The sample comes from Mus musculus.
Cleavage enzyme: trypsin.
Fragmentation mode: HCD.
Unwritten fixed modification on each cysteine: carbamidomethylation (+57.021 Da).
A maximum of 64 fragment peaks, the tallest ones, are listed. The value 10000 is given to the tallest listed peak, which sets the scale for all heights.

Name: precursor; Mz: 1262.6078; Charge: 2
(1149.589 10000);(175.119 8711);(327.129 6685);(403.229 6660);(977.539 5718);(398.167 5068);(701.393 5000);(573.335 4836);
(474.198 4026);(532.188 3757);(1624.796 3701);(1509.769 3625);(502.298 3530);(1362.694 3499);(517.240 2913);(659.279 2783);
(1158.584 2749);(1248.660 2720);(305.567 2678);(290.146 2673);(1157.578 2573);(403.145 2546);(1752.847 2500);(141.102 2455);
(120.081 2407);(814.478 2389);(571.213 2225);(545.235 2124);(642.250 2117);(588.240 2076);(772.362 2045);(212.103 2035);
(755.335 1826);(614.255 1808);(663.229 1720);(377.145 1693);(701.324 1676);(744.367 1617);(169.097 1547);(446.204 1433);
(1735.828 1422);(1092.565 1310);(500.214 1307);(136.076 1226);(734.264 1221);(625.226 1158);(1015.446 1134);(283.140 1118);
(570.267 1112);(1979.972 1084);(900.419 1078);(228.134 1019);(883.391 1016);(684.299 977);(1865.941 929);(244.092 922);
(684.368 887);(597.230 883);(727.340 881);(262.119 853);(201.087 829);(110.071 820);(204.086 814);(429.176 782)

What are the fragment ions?
ion	m/z
y1+ +R	175.12
y2+ +D	290.15
y3+ +L	403.23
y4+ +V	502.30
y5+ +A	573.34
y6+ +Q	701.39
y7+ +I	814.48
y8+ +Y	977.54
y9+ +D	1092.57
y10+ +G	1149.59
y11+ +V	1248.66
y12+ +N	1362.69
y13+ +F	1509.77
y14+ +D	1624.80
y15+ +Q	1752.85
y16+ +L	1865.94
y17+ +N	1979.97
b2+ +AP	169.10
b3+ +N	283.14
b4+ +D	398.17
b5+ +F	545.24
b6+ +N	659.28
b7+ +L	772.36
b8+ +Q	900.42
b9+ +D	1015.45
y6-NH3+	684.37
y15-NH3+	1735.83
b6-NH3+	642.25
b7-NH3+	755.34
b8-NH3+	883.39
a2+	141.10
a5+	517.24
a7+	744.37
int. PN	212.10
int. NL	228.13
int. QD	244.09
int. FN	262.12
int. PND	327.13
int. NDF	377.15
int. PNDF	474.20
int. PNDFN	588.24
int. PNDFNL	701.32
F immonium	120.08
Y immonium	136.08

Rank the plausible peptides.
* APNDFNLQDFNVGDYIQAVLDR: 0.99

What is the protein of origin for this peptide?
Glycogen phosphorylase, liver form (Pygl, Q9ET01), residues 249 to 270.

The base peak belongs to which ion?
Peak m/z 1149.589 -> y10+: the last 10 residues (GDYIQAVLDR), charge 1+.

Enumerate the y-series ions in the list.
y1, y2, y3, y4, y5, y6, y7, y8, y9, y10, y11, y12, y13, y14, y15, y16 and y17.

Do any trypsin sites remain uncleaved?
No missed cleavages.